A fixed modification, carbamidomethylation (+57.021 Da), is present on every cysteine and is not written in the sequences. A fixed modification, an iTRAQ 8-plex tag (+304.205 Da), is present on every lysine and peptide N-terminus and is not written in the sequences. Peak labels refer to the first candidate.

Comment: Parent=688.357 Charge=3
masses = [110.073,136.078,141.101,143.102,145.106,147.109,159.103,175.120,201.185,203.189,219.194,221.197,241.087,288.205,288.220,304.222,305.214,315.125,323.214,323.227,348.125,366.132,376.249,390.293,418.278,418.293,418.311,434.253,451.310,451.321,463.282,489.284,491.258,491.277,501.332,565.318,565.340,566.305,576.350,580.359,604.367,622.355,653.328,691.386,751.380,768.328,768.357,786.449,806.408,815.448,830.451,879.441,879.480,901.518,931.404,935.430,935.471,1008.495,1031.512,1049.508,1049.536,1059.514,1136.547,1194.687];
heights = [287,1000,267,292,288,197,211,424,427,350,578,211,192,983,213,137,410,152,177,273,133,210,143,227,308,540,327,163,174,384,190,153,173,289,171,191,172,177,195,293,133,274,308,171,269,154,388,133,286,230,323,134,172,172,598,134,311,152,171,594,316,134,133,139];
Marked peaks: 451.321 y1+ +K, 580.359 y2+ +E, 830.451 y4+ +SY, 491.277 b2+ +GE, 604.367 b3+ +L, 691.386 b4+ +S, 806.408 b5+ +D, 935.471 b6+ +E, 1049.508 b7+ +N, 1031.512 b7-H2O+, 463.282 a2+, 136.078 immonium Y, 305.214 whole tag
Putative peptide: GELSDENIASYEK [99%]
Mods: only the fixed ones; Formula: C75[13C]14H143N21[15N]2O32; Theoretical neutral mass: 2062.0680 Da; Bond coverage: 9 of 12; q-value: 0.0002

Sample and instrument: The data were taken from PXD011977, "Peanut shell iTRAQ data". The sample was prepared from Arachis hypogaea. Recorded for this sample: run type: fraction series; material: shell; extract: high-pH reversed-phase peptide fraction; itraq channels: mixed treatment conditions. Peptides were produced with trypsin as the protease. Mass spectrometer: TripleTOF 5600.